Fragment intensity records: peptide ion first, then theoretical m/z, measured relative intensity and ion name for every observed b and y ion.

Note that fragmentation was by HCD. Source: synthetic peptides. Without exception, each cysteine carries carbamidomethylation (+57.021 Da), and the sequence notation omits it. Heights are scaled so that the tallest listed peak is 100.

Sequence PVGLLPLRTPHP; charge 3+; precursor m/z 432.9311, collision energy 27
	116.071 78 <y1>
	197.128 34 <b2>
	253.130 3 <y2>
	254.150 10 <b3>
	350.182 2 <y3>
	360.711 2 <y6^2+>
	367.234 14 <b4>
	409.238 35 <y7^2+>
	465.780 16 <y8^2+>
	474.305 16 <b9^2+>
	480.318 16 <b5>
	522.832 6 <b10^2+>
	550.832 100 <y10^2+>
	577.371 21 <b6>
	591.361 15 <b11^2+>
	600.367 57 <y11^2+>
	607.331 2 <y5>
	720.415 13 <y6>
	817.468 60 <y7>
	930.552 6 <y8>

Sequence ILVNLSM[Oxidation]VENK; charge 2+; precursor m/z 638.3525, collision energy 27
	147.113 4 <y1>
	227.175 100 <b2>
	261.156 12 <y2>
	326.244 13 <b3>
	390.198 9 <y3>
	418.713 2 <y7^2+>
	440.287 15 <b4>
	475.734 2 <y8^2+>
	489.267 7 <y4>
	525.268 17 <y9^2+>
	553.371 5 <b5>
	581.810 6 <y10^2+>
	636.302 9 <y5>
	723.334 61 <y6>
	787.438 1 <b7>
	836.418 30 <y7>
	950.461 79 <y8>
	1015.549 2 <b9>
	1049.530 87 <y9>
	1162.614 10 <y10>

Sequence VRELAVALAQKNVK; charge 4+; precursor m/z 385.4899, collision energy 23
	147.113 4 <y1>
	193.113 2 <b3^2+>
	246.181 1 <y2>
	249.655 3 <b4^2+>
	256.177 3 <b2>
	267.504 1 <y7^3+>
	285.174 5 <b5^2+>
	291.184 1 <y8^3+>
	308.692 1 <y5^2+>
	324.206 9 <y9^3+>
	334.708 1 <b6^2+>
	344.211 14 <y6^2+>
	347.885 1 <y10^3+>
	360.224 2 <y3>
	370.227 1 <b7^2+>
	385.219 33 <b3>
	400.753 30 <y7^2+>
	436.272 100 <y8^2+>
	480.628 8 <y13^3+>
	485.806 76 <y9^2+>
	488.319 4 <y4>
	498.303 36 <b4>
	521.324 30 <y10^2+>
	526.317 1 <b10^2+>
	569.341 47 <b5>
	577.866 1 <y11^2+>
	616.378 6 <y5>
	668.409 4 <b6>
	687.415 17 <y6>
	739.446 1 <b7>
	800.499 5 <y7>
	871.536 3 <y8>

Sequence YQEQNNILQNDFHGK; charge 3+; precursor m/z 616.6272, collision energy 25
	147.113 2 <y1>
	204.134 9 <y2>
	292.129 45 <b2>
	341.193 6 <y3>
	359.169 2 <y6^2+>
	421.172 9 <b3>
	423.199 12 <y7^2+>
	479.741 14 <y8^2+>
	488.262 7 <y4>
	536.283 5 <y9^2+>
	549.230 3 <b4>
	593.304 3 <y10^2+>
	603.289 6 <y5>
	650.326 12 <y11^2+>
	663.273 4 <b5>
	714.355 18 <y12^2+>
	717.331 27 <y6>
	777.316 33 <b6>
	778.876 100 <y13^2+>
	822.874 1 <b13^2+>
	842.906 12 <y14^2+>
	845.390 47 <y7>
	890.400 17 <b7>
	958.474 59 <y8>
	1003.484 3 <b8>
	1071.558 5 <y9>
	1185.601 3 <y10>
	1299.644 2 <y11>

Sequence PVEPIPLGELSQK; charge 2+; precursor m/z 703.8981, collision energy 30
	147.113 11 <y1>
	197.128 68 <b2>
	275.171 3 <y2>
	326.171 93 <b3>
	362.203 5 <y3>
	423.224 11 <b4>
	436.248 27 <y8^2+>
	475.287 5 <y4>
	492.790 3 <y9^2+>
	536.308 18 <b5>
	541.316 7 <y10^2+>
	604.330 3 <y5>
	605.838 4 <y11^2+>
	661.352 16 <y6>
	774.436 4 <y7>
	871.488 100 <y8>
	932.509 3 <b9>
	984.572 5 <y9>
	1081.625 84 <y10>
	1210.668 25 <y11>
	1309.736 6 <y12>

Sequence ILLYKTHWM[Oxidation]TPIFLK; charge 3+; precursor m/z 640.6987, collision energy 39
	147.113 90 <y1>
	204.136 4 <y3^2+>
	227.175 100 <b2>
	260.197 50 <y2>
	340.259 8 <b3>
	407.265 42 <y3>
	528.305 3 <b8^2+>
	594.815 7 <y9^2+>
	601.823 3 <b9^2+>
	617.402 36 <y5>
	645.339 8 <y10^2+>
	652.347 4 <b10^2+>
	709.387 7 <y11^2+>
	790.918 6 <y12^2+>
	847.460 7 <y13^2+>
	865.485 10 <y7>
	1051.564 10 <y8>
	1188.623 5 <y9>
	1289.671 4 <y10>

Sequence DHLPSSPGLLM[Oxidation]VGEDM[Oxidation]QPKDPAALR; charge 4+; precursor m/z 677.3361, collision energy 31
	175.119 22 <y1>
	253.093 35 <b2>
	288.203 6 <y2>
	366.177 48 <b3>
	396.188 8 <b8^2+>
	434.256 4 <y8^2+>
	452.730 14 <b9^2+>
	509.272 22 <b10^2+>
	527.330 60 <y5>
	550.262 5 <b5>
	563.936 6 <y15^3+>
	571.803 12 <y10^2+>
	582.790 10 <b11^2+>
	629.316 6 <y11^2+>
	632.324 7 <b12^2+>
	637.294 17 <b6>
	642.357 13 <y6>
	693.838 9 <y12^2+>
	722.348 100 <y13^2+>
	771.883 61 <y14^2+>
	791.368 42 <b8>
	845.400 36 <y15^2+>
	867.505 22 <y8>
	901.942 14 <y16^2+>
	904.452 51 <b9>
	1017.536 17 <b10>

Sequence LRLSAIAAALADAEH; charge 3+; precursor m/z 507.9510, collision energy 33
	156.077 93 <y1>
	270.192 2 <b2>
	271.176 1 <b5^2+>
	271.614 1 <y5^2+>
	285.119 19 <y2>
	327.719 5 <b6^2+>
	328.156 8 <y6^2+>
	356.156 26 <y3>
	363.237 24 <b7^2+>
	363.674 2 <y7^2+>
	383.277 1 <b3>
	398.756 22 <b8^2+>
	434.274 5 <b9^2+>
	470.309 2 <b4>
	471.183 42 <y4>
	541.346 48 <b5>
	542.221 100 <y5>
	654.430 55 <b6>
	655.305 49 <y6>
	725.467 77 <b7>
	726.342 27 <y7>
	796.504 50 <b8>
	797.379 9 <y8>
	867.541 59 <b9>
	980.625 1 <b10>

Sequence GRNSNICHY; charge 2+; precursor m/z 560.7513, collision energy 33
	182.081 4 <y1>
	214.130 3 <b2>
	319.140 53 <y2>
	321.670 7 <b6^2+>
	401.685 3 <b7^2+>
	470.214 28 <b8^2+>
	479.171 7 <y3>
	529.248 23 <b5>
	642.332 48 <b6>
	802.362 100 <b7>
	907.373 5 <y7>
	939.421 7 <b8>

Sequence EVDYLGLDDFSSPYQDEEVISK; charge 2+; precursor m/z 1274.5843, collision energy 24
	147.113 4 <y1>
	229.118 2 <b2>
	234.145 50 <y2>
	344.145 15 <b3>
	347.229 48 <y3>
	446.297 18 <y4>
	507.209 29 <b4>
	575.340 8 <y5>
	620.293 36 <b5>
	677.314 22 <b6>
	691.328 7 <y12^2+>
	704.383 8 <y6>
	790.398 29 <b7>
	819.409 17 <y7>
	905.425 13 <b8>
	947.468 12 <y8>
	964.942 11 <y17^2+>
	1020.452 14 <b9>
	1021.484 22 <y18^2+>
	1103.015 13 <y19^2+>
	1110.531 4 <y9>
	1160.529 6 <y20^2+>
	1167.520 22 <b10>
	1207.584 100 <y10>
	1254.552 16 <b11>
	1294.616 56 <y11>
	1341.584 12 <b12>
	1381.648 51 <y12>
	1528.717 18 <y13>
	1601.701 3 <b14>
	1643.744 17 <y14>
	1729.759 2 <b15>
	1758.771 29 <y15>
	1871.854 6 <y16>
	1928.876 27 <y17>
	1973.829 1 <b17>

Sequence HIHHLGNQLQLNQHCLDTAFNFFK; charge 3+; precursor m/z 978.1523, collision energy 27
	147.113 16 <y1>
	251.150 55 <b2>
	294.181 26 <y2>
	388.209 20 <b3>
	441.250 11 <y3>
	525.268 11 <b4>
	525.783 10 <b9^2+>
	555.293 11 <y4>
	589.812 23 <b10^2+>
	638.352 20 <b5>
	646.355 10 <b11^2+>
	700.327 18 <y11^2+>
	702.361 11 <y5>
	703.376 12 <b12^2+>
	767.405 29 <b13^2+>
	821.378 11 <y13^2+>
	835.935 41 <b14^2+>
	874.446 14 <y7>
	877.920 9 <y14^2+>
	972.492 100 <b16^2+>
	1030.006 35 <b17^2+>
	1050.559 10 <b9>
	1102.557 25 <y9>
	1116.048 20 <b19^2+>
	1148.052 26 <y19^2+>
	1189.582 17 <b20^2+>
	1204.594 28 <y20^2+>
	1246.604 42 <b21^2+>
	1262.587 18 <y10>
	1273.124 48 <y21^2+>
	1291.702 10 <b11>
	1320.138 12 <b22^2+>
	1341.653 79 <y22^2+>
	1393.672 14 <b23^2+>
	1399.646 13 <y11>